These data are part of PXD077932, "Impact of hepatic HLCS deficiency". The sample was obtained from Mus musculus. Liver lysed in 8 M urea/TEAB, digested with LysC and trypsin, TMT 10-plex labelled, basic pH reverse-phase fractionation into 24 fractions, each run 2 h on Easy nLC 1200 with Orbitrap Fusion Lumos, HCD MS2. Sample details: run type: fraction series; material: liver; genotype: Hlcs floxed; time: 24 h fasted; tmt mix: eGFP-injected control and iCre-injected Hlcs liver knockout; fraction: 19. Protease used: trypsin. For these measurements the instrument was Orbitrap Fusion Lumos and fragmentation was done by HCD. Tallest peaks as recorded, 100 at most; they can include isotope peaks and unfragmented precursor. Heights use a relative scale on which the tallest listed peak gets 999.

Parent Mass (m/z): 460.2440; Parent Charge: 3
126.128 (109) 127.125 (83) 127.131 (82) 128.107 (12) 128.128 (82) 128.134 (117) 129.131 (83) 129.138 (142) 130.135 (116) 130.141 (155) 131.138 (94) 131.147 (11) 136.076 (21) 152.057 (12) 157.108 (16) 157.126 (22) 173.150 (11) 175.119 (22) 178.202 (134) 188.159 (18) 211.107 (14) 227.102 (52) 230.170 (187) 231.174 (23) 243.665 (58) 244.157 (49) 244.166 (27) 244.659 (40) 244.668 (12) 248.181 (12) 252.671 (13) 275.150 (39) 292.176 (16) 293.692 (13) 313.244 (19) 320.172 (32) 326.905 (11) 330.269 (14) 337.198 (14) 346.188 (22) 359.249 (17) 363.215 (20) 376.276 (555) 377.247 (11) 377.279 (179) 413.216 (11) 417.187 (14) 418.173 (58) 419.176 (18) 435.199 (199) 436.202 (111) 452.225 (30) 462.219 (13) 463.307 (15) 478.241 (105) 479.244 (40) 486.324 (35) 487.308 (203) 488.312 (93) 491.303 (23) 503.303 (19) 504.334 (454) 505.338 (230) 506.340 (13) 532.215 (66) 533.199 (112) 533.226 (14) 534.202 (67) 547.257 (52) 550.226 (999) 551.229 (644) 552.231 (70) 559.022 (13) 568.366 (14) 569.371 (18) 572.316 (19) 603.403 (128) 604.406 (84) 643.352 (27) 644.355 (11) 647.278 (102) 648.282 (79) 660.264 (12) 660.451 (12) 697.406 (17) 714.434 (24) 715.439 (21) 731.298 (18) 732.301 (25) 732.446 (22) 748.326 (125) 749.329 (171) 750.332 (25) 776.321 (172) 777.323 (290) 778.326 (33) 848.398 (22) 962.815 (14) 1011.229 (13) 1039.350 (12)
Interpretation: RYDDPEVQK[TMT6plex] - 0.99
Calculated monoisotopic mass: 1377.7091 Da
Matched intensity: 79%
Backbone bonds with an ion: 7 of 8
Organism: Mus musculus
Assigned peaks:
550.23,b4
551.23,b4 13C
376.28,y1
504.33,y2
505.34,y2 13C
487.31,y2-NH3
435.20,b3
230.17,whole tag
377.28,y1 13C
776.32,b6
130.14,reporter ion
129.14,reporter ion
603.40,y3
748.33,a6
128.13,reporter ion
130.14,reporter ion
533.20,b4-NH3
436.20,b3 13C
126.13,reporter ion
647.28,b5
131.14,reporter ion
488.31,y2-NH3 13C
604.41,y3 13C
129.13,reporter ion
127.13,reporter ion
127.13,reporter ion
128.13,reporter ion
648.28,b5 13C
552.23,b4 13C2
534.20,b4-NH3 13C
532.22,b4-H2O
418.17,b3-NH3
227.10,int(PE)
244.16,y2-NH3²⁺
486.32,y2-H2O
320.17,b2
714.43,y4-H2O
231.17,whole tag 13C
732.45,y4
136.08,Imm-Y
715.44,y4-H2O 13C
419.18,b3-NH3 13C
359.25,y1-NH3
292.18,a2
417.19,b3-H2O
506.34,y2 13C2
293.69,y3-NH3²⁺
252.67,y2²⁺
131.15,reporter ion